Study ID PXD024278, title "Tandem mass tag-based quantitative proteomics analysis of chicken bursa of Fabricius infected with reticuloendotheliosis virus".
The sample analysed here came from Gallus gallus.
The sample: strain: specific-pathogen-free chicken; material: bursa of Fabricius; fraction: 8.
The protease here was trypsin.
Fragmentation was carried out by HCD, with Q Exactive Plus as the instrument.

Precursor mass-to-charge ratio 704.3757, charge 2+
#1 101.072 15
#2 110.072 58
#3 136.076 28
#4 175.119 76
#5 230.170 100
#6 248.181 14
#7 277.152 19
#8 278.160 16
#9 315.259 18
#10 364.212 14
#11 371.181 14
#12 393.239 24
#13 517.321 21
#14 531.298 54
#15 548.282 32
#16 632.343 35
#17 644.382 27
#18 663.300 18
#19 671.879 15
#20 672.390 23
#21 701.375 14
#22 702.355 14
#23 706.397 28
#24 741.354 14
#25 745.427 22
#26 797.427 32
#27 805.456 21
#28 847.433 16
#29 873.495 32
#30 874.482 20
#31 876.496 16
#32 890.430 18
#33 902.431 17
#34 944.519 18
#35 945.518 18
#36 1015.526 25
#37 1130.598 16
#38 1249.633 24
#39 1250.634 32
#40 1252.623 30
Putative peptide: (tmt)-YLAEVAAGNDR
Confidence: near certain
Monoisotopic mass: 1406.7357 Da
Mass error: +0.8 ppm
Explained intensity: 33%
Bonds covered: 6 of 10
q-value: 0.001
From protein: Stratifin (SFN, A0A8V0YM11)
Position in protein: 110-120
Measured neutral mass: 1406.737 Da
Residues the ladder does not order: A3-E4, A7-D10
Peak assignments: imm. Y at 136.076, y1 at 175.119, intact tag at 230.170, b1 at 393.239, y7 at 702.355, b4 at 706.397, b5 at 805.456, b6 at 876.496, y9 at 902.431, y10 at 1015.526